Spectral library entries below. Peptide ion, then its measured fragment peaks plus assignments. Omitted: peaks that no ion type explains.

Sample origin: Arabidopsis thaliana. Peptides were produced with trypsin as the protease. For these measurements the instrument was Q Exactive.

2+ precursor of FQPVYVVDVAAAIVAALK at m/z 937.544
-----
Masse 1598.951 Int. 100 y16
Masse 1140.692 Int. 94 y12
Masse 1402.826 Int. 85 y14
Masse 276.133 Int. 67 b2
Masse 360.190 Int. 65 internal PVY
Masse 1041.624 Int. 62 y11
Masse 799.979 Int. 59 y16(2+)
Masse 827.527 Int. 50 y9
Masse 1239.765 Int. 48 y13
Masse 459.260 Int. 41 internal PVYV
Masse 169.133 Int. 39 internal PV-CO
Masse 197.126 Int. 33 internal PV
Masse 756.499 Int. 28 y8
Masse 402.274 Int. 26 y4
Masse 791.451 Int. 25 y16-NH3(2+)
Masse 259.107 Int. 19 b2-NH3
Masse 685.455 Int. 19 y7
Masse 673.352 Int. 17 internal PVYVVD
Masse 926.596 Int. 16 y10
Masse 263.138 Int. 15 internal VY
Masse 373.186 Int. 14 b3
Masse 614.425 Int. 14 y6
Masse 558.325 Int. 12 internal PVYVV
Masse 260.196 Int. 10 y2
Masse 147.113 Int. 7 y1
-----
How sure: 0.99

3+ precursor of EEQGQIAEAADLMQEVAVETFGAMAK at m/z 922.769
-----
Masse 1024.514 Int. 100 y10
Masse 854.410 Int. 77 y8
Masse 953.477 Int. 73 y9
Masse 1123.578 Int. 62 y11
Masse 1252.620 Int. 46 y12
Masse 685.313 Int. 40 b6
Masse 477.252 Int. 36 y5
Masse 725.364 Int. 34 y7
Masse 1142.496 Int. 32 b11
Masse 258.109 Int. 28 internal EQ
Masse 1255.577 Int. 25 b12
Masse 1380.668 Int. 23 y13
Masse 885.393 Int. 22 b8
Masse 554.218 Int. 22 b5-H2O
Masse 667.303 Int. 21 b6-H2O
Masse 624.315 Int. 21 y6
Masse 369.140 Int. 19 b3-H2O
Masse 420.226 Int. 18 y4
Masse 260.107 Int. 15 internal MQ
Masse 349.189 Int. 13 y3
Masse 738.336 Int. 12 b7-H2O
Masse 387.149 Int. 11 b3
Masse 935.461 Int. 11 y9-H2O
Masse 218.149 Int. 11 y2
Masse 488.212 Int. 9 internal DLMQ
Masse 241.082 Int. 8 b2-H2O
Masse 314.146 Int. 8 internal QGQ
Masse 229.119 Int. 8 internal DL
Masse 300.153 Int. 6 internal ADL
Masse 357.178 Int. 6 internal QEV
Masse 147.112 Int. 5 y1
Masse 240.097 Int. 5 internal EQ-H2O
Masse 201.123 Int. 5 y2-NH3
Masse 739.327 Int. 3 b7-NH3
-----
How sure: 0.99

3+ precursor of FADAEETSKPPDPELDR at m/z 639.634
-----
Masse 938.454 Int. 100 y8
Masse 629.323 Int. 72 y5
Masse 849.891 Int. 52 y15(2+)
Masse 469.731 Int. 42 y8(2+)
Masse 191.117 Int. 31 a2
Masse 334.138 Int. 24 b3
Masse 792.376 Int. 20 y14(2+)
Masse 692.339 Int. 20 y12(2+)
Masse 756.859 Int. 20 y13(2+)
Masse 885.409 Int. 19 y16(2+)
Masse 219.112 Int. 15 b2
Masse 841.396 Int. 14 y7
Masse 627.819 Int. 11 y11(2+)
Masse 216.134 Int. 10 internal SK
Masse 175.119 Int. 8 y1
Masse 533.783 Int. 6 y9(2+)
Masse 683.336 Int. 6 y12-H2O(2+)
Masse 1153.590 Int. 5 y10
Masse 317.181 Int. 5 internal TSK
Masse 577.301 Int. 4 y10(2+)
Masse 310.138 Int. 4 internal PPD
Masse 315.165 Int. 4 y5(2+)
Masse 187.071 Int. 4 internal AD
Masse 405.175 Int. 4 b4
Masse 1066.559 Int. 4 y9
Masse 744.356 Int. 4 y6
Masse 159.076 Int. 4 internal AD-CO
Masse 201.087 Int. 3 internal AE
Masse 403.230 Int. 3 y3
Masse 259.093 Int. 3 internal EE
Masse 920.451 Int. 3 y8-H2O
Masse 377.183 Int. 2 a4
Masse 342.131 Int. 2 internal DPE
Masse 258.109 Int. 2 internal ADA
Masse 213.087 Int. 2 internal PD
Masse 421.207 Int. 2 y7(2+)
Masse 534.221 Int. 2 b5
Masse 387.152 Int. 2 internal ADAE
Masse 663.260 Int. 2 b6
Masse 360.142 Int. 2 internal EET
-----
How sure: 0.99

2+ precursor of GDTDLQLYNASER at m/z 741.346
-----
Masse 739.334 Int. 100 y6
Masse 852.418 Int. 99 y7
Masse 980.477 Int. 85 y8
Masse 576.274 Int. 33 y5
Masse 502.213 Int. 26 b5
Masse 389.126 Int. 23 b4
Masse 1093.557 Int. 23 y9
Masse 963.449 Int. 17 y8-NH3
Masse 217.081 Int. 14 internal DT
Masse 175.118 Int. 14 y1
Masse 391.193 Int. 13 y3
Masse 371.117 Int. 13 b4-H2O
Masse 462.232 Int. 13 y4
Masse 474.219 Int. 12 a5
Masse 484.202 Int. 10 b5-H2O
Masse 242.149 Int. 10 internal LQ
Masse 630.267 Int. 9 b6
Masse 612.260 Int. 7 b6-H2O
Masse 274.102 Int. 7 b3
Masse 173.055 Int. 7 b2
Masse 256.092 Int. 7 b3-H2O
Masse 481.737 Int. 6 y8-H2O(2+)
Masse 199.071 Int. 6 internal DT-H2O
Masse 725.347 Int. 5 b7-H2O
Masse 357.178 Int. 4 internal DLQ
Masse 330.167 Int. 4 internal TDL
Masse 458.224 Int. 4 internal TDLQ
-----
How sure: 0.99